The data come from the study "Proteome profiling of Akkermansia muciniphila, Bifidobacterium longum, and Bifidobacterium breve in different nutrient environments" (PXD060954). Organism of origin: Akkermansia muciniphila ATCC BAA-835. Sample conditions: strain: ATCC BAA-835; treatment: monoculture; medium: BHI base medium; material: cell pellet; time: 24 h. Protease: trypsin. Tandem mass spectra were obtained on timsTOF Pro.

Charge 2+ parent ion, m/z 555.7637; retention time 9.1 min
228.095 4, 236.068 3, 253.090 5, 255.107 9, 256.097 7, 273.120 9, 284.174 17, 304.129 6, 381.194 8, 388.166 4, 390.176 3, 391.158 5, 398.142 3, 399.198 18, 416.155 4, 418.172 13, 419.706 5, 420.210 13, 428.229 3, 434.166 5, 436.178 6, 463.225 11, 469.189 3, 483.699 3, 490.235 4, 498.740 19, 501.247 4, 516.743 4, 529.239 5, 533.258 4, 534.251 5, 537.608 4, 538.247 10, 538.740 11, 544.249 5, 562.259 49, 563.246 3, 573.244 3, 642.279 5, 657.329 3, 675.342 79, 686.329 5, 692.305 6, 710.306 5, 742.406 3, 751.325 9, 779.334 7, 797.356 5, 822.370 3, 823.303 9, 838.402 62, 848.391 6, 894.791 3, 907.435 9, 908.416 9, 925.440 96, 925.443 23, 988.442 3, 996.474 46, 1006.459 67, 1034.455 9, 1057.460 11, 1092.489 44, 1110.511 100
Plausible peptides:
  NASYLYDHK, high
Mods: none
Precursor error: -1.2 ppm
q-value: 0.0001
Taxon: Akkermansia muciniphila
Measured neutral mass: 1109.513 Da
Order not fixed by the main ion series: H8-K9
Ions assigned:
internal DH: 253.09
b3-H2O: 255.11
b3-NH3: 256.10
b3: 273.12
y2: 284.17
y3-H2O: 381.19
y3: 399.20
internal YDH: 416.16
b4-H2O: 418.17
y6 2+: 419.71
b4: 436.18
y7 2+: 463.23
y8-NH3 2+: 490.24
y8 2+: 498.74
internal LYDH: 529.24
y4-H2O: 544.25
y4: 562.26
y5-H2O: 657.33
y5: 675.34
y6: 838.40
y7-H2O: 907.44
y7-NH3: 908.42
y7: 925.44
y8: 996.47
p: 1110.51